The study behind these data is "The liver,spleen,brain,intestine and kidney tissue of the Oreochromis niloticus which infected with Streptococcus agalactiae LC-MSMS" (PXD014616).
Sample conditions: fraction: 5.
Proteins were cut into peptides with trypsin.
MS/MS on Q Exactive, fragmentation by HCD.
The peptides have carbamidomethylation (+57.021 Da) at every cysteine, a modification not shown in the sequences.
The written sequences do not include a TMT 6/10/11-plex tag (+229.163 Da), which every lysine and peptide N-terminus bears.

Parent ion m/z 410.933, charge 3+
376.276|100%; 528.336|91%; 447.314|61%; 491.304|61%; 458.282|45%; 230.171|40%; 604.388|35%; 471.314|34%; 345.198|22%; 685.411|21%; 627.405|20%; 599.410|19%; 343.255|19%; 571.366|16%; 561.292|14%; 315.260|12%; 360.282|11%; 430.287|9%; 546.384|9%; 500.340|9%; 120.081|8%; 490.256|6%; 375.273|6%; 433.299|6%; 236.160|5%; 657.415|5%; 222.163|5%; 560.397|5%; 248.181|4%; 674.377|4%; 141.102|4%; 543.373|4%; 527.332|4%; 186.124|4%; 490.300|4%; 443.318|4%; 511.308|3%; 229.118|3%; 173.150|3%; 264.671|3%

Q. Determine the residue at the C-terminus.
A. Lysine [K].

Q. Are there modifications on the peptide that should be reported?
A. No, nothing to report.

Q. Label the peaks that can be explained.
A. 376.276 is y1; 447.314 is y2; 458.282 is b2; 230.171 is tag ion; 345.198 is b1; 685.411 is b4; 571.366 is b3; 430.287 is a2; 546.384 is y3; 657.415 is a4; 543.373 is a3

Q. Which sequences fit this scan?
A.
#1 DLLNVAK (99%)

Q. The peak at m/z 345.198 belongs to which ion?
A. The signal at m/z 345.198 is annotated b1: the first residue (D), charge 1+.

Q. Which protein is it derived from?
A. rRNA 2'-O-methyltransferase fibrillarin (FBLL1, I3JMN4), residues 198 to 204.

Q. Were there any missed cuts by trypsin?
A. None were missed.